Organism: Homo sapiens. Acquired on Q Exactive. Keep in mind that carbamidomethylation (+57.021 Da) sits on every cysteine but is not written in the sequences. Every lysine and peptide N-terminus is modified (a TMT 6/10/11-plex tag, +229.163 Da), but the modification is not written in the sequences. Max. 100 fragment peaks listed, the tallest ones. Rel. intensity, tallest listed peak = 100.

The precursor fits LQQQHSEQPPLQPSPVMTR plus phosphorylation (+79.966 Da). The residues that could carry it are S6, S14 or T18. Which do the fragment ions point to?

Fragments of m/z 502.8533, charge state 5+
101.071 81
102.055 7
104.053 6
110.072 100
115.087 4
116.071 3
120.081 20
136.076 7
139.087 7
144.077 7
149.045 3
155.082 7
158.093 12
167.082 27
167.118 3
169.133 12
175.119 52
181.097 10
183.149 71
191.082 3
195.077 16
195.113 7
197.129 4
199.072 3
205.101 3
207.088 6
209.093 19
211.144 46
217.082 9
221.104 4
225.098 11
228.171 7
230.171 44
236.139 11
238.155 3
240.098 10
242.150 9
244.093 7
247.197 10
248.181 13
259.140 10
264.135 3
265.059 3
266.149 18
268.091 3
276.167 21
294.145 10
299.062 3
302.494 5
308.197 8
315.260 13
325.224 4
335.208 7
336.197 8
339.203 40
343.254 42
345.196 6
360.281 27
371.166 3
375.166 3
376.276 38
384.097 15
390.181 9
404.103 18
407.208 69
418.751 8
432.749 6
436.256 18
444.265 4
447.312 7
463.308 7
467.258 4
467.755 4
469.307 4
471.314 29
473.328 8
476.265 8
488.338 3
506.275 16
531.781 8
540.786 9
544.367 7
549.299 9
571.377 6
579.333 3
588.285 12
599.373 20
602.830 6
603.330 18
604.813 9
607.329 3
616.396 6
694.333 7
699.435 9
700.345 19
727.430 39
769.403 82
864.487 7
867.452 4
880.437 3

Looking at y2+ at 276.167, y3+ at 407.208 and y5+ at 603.330, the match is with S14, not with T18. With the modification on S14 there is a fit to b6++ at 476.265, b7++ at 540.786 and b8++ at 604.813; with it on S6 there is not. The modification sits at S14, so the peptide is LQQQHSEQPPLQPS(ph)PVMTR.

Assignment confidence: 0.99
Peak identities:
immonium H 110.072
y7-H3PO4+ 769.403
immonium Q 101.071
int. PL-CO 183.149
y3+ 407.208
y1+ 175.119
int. PL 211.144
cleaved tag 230.171
b1+ 343.254
int. PLQ 339.203
b4+ 727.430
b2+ 471.314
y2+ 276.167
b3+ 599.373
y5+ 603.330
int. QPPL 436.256
y4+ 506.275
a1+ 315.260
y1-NH3+ 158.093
int. PV-CO 169.133
int. HS 225.098
y2-NH3+ 259.140
b8++ 604.813
b7++ 540.786
y3-NH3+ 390.181
a4+ 699.435
int. LQ 242.150
int. SE 217.082
b6++ 476.265
b7-H2O++ 531.781
int. PPL 308.197
int. PP 195.113
immonium E 102.055
b5+ 864.487
b5++ 432.749
immonium M 104.053
int. HS-H2O 207.088
y11-H3PO4++ 602.830
a3+ 571.377
int. PV 197.129
b6-NH3++ 467.755
b6-H2O++ 467.258
int. PS(ph) 265.059
int. PP-CO 167.118
int. SE-H2O 199.072